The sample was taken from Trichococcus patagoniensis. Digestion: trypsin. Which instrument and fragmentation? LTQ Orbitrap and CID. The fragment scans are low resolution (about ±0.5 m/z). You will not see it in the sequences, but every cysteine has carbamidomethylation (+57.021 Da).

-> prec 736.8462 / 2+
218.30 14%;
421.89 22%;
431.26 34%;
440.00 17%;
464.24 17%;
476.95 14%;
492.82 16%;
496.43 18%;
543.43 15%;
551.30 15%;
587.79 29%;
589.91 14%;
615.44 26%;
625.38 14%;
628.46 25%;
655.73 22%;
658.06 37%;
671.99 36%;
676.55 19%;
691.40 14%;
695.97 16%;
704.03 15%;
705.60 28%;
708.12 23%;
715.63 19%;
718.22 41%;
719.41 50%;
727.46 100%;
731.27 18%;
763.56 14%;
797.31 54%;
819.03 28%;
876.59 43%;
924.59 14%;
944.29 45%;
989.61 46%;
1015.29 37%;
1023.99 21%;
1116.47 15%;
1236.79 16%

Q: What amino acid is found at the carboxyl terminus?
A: K, that is, lysine.

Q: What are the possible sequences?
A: ENLTAM[Oxidation]MDGYIAK
How sure: firm

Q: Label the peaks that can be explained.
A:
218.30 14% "y2";
421.89 22% "n/a";
431.26 34% "n/a";
440.00 17% "b4-H2O";
464.24 17% "n/a";
476.95 14% "n/a";
492.82 16% "n/a";
496.43 18% "n/a";
543.43 15% "n/a";
551.30 15% "y5";
587.79 29% "n/a";
589.91 14% "n/a";
615.44 26% "y11++";
625.38 14% "n/a";
628.46 25% "n/a";
655.73 22% "n/a";
658.06 37% "b6-H2O";
671.99 36% "n/a";
676.55 19% "n/a";
691.40 14% "n/a";
695.97 16% "n/a";
704.03 15% "n/a";
705.60 28% "n/a";
708.12 23% "n/a";
715.63 19% "n/a";
718.22 41% "n/a";
719.41 50% "n/a";
727.46 100% "parent-H2O++";
731.27 18% "n/a";
763.56 14% "n/a";
797.31 54% "y7";
819.03 28% "n/a";
876.59 43% "n/a";
924.59 14% "n/a";
944.29 45% "y8";
989.61 46% "n/a";
1015.29 37% "y9";
1023.99 21% "n/a";
1116.47 15% "y10";
1236.79 16% "n/a"